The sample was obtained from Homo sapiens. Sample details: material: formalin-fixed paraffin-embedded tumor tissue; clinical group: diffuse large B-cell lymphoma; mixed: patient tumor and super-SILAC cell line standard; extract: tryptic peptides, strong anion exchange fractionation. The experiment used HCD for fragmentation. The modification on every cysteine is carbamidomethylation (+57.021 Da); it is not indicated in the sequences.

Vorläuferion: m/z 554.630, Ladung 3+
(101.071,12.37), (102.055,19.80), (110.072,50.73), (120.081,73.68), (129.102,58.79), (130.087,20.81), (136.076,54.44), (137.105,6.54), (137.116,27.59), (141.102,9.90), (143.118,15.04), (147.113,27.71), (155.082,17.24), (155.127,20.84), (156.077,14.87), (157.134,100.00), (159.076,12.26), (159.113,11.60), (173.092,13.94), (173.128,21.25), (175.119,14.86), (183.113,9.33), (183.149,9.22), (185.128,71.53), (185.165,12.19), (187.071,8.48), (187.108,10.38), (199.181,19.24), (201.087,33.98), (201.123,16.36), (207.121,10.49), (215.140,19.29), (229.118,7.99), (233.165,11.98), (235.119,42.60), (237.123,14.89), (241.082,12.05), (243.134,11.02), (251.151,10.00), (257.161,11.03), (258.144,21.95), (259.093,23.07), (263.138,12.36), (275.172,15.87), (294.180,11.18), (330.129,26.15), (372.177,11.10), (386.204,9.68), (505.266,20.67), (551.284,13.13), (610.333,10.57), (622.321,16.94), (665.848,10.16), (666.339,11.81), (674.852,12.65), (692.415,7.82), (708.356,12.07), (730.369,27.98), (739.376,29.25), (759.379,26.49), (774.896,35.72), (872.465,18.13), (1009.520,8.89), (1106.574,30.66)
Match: LAEELPHIHAFEQK
Assignment confidence: 0.99
Modified residues: none | Formula: C76H116N20O22 | Calculated mass: 1660.8573 Da | From protein: BolA-like protein 2 (BOLA2, Q9H3K6) | Organism: Homo sapiens | Order not shown by the fragments: F11-E12
Peak annotations:
(101.071,12.37) [imm Q], (102.055,19.80) [imm E], (110.072,50.73) [imm H], (120.081,73.68) [imm F], (129.102,58.79) [y1-H2O+], (130.087,20.81) [y1-NH3+], (136.076,54.44) [?], (137.105,6.54) [?], (137.116,27.59) [?], (141.102,9.90) [?], (143.118,15.04) [?], (147.113,27.71) [y1+], (155.082,17.24) [?], (155.127,20.84) [?], (156.077,14.87) [?], (157.134,100.00) [a2+], (159.076,12.26) [?], (159.113,11.60) [?], (173.092,13.94) [int(AE-CO)], (173.128,21.25) [?], (175.119,14.86) [?], (183.113,9.33) [?], (183.149,9.22) [?], (185.128,71.53) [b2+], (185.165,12.19) [?], (187.071,8.48) [?], (187.108,10.38) [?], (199.181,19.24) [?], (201.087,33.98) [int(AE)], (201.123,16.36) [?], (207.121,10.49) [?], (215.140,19.29) [int(EL-CO)], (229.118,7.99) [?], (233.165,11.98) [?], (235.119,42.60) [int(PH)], (237.123,14.89) [?], (241.082,12.05) [int(EE-H2O)], (243.134,11.02) [int(EL)], (251.151,10.00) [int(HI)], (257.161,11.03) [y2-H2O+], (258.144,21.95) [y2-NH3+], (259.093,23.07) [int(EE)], (263.138,12.36) [?], (275.172,15.87) [y2+], (294.180,11.18) [?], (330.129,26.15) [int(AEE)], (372.177,11.10) [int(EEL)], (386.204,9.68) [y3-H2O+], (505.266,20.67) [y8++], (551.284,13.13) [y4+], (610.333,10.57) [y10++], (622.321,16.94) [y5+], (665.848,10.16) [y11-H2O++], (666.339,11.81) [y11-NH3++], (674.852,12.65) [y11++], (692.415,7.82) [?], (708.356,12.07) [?], (730.369,27.98) [y12-H2O++], (739.376,29.25) [y12++], (759.379,26.49) [y6+], (774.896,35.72) [y13++], (872.465,18.13) [y7+], (1009.520,8.89) [y8+], (1106.574,30.66) [y9+]